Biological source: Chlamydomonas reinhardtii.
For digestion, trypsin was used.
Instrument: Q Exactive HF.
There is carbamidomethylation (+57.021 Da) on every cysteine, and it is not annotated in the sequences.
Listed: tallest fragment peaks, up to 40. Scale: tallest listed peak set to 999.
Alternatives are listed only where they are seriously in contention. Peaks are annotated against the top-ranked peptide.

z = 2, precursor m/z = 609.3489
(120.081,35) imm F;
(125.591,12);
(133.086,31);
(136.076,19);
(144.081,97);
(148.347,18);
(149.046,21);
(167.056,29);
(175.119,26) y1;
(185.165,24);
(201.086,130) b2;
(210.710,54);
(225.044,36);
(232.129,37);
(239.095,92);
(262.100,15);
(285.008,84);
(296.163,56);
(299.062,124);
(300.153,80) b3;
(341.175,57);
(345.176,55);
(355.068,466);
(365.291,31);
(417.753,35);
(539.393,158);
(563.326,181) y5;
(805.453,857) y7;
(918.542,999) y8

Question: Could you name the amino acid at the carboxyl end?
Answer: Arginine, written R.

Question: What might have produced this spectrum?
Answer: AEVLELAAVFR
Assignment confidence: 99%

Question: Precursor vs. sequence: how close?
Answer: Calculated m/z 609.3481 implies an error of +1.4 ppm.